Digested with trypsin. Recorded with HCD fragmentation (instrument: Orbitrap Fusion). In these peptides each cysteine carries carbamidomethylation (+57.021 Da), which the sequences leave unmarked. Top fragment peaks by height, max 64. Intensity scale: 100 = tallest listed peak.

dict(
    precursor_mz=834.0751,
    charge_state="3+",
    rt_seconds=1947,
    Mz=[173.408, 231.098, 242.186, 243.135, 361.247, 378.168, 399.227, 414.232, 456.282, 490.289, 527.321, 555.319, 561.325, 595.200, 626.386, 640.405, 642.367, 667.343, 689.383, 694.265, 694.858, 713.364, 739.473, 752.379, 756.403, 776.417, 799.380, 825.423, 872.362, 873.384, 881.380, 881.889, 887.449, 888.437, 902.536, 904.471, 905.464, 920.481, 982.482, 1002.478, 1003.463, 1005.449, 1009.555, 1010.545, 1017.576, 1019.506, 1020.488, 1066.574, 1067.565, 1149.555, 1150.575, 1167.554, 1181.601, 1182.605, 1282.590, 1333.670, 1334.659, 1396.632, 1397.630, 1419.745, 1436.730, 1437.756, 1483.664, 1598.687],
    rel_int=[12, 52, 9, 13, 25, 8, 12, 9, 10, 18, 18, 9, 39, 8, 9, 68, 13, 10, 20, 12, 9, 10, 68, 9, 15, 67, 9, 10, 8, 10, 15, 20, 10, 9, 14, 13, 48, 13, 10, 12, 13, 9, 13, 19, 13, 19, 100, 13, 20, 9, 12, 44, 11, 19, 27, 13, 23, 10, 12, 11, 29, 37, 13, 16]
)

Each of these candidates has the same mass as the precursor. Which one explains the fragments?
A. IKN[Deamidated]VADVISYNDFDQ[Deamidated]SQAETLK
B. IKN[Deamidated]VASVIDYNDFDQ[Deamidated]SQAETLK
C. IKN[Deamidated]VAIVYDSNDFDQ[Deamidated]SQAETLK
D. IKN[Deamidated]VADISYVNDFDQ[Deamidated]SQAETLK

Final answer: C, IKN[Deamidated]VAIVYDSNDFDQ[Deamidated]SQAETLK. Matched b and y ions: 15 for A, 15 for B, 22 for C and 16 for D.

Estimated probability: 95%
Ions assigned:
int ET 231.10
b2 242.19
y3 361.25
int VYD 378.17
int N[Deamidated]VAI 399.23
b4 456.28
y4 490.29
b5 527.32
y5 561.33
b6 640.41
b12++ 667.34
y6 689.38
b7 739.47
y7 776.42
y15-H2O++ 872.36
y15++ 881.38
y15++ isotope 881.89
y8-H2O 887.45
y8-NH3 888.44
b8 902.54
y8 905.46
y9-H2O 1002.48
y9-NH3 1003.46
b9 1017.58
y9 1020.49
y10-H2O 1149.56
y10 1167.55
y11 1282.59
b12 1333.67
y12 1396.63
y12 isotope 1397.63
y13 1483.66
y14 1598.69